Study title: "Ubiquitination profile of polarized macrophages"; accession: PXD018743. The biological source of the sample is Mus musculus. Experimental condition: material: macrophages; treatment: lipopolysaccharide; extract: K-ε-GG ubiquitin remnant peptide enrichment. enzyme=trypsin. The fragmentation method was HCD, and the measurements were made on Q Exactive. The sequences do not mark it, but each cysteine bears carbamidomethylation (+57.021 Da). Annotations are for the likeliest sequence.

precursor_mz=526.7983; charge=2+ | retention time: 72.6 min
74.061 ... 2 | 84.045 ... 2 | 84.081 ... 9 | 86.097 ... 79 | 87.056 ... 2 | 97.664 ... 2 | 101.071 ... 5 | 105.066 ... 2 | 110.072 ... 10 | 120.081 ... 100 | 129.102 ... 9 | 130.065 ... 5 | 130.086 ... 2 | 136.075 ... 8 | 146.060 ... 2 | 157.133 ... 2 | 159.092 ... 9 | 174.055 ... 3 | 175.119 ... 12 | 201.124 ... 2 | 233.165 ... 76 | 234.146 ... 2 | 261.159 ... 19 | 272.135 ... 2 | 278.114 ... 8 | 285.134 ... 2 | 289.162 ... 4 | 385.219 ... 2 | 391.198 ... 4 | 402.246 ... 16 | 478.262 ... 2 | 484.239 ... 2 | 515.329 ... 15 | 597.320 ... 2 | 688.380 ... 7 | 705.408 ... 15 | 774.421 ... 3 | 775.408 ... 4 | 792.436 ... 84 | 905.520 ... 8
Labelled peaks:
175.12	y1 +R
289.16	y2 +N
402.25	y3 +L
515.33	y4 +I
705.41	y5 +W(kyn)
792.44	y6 +S
905.52	y7 +L
261.16	b2 +FL
272.14	y2-NH3
385.22	y3-NH3
688.38	y5-NH3
774.42	y6-H2O
775.41	y6-NH3
233.17	a2
201.12	internal LS
278.11	internal SW(kyn)
391.20	internal LSW(kyn)
86.10	immonium L/I
87.06	immonium N
120.08	immonium F
159.09	immonium W
Possible sequences:
1. FLSW(kyn)ILNR (0.90)
Molecular formula: C50H77N13O12; Explained intensity: 87%; Backbone bonds with an ion: 7 of 7; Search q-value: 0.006; Taxon: Mus musculus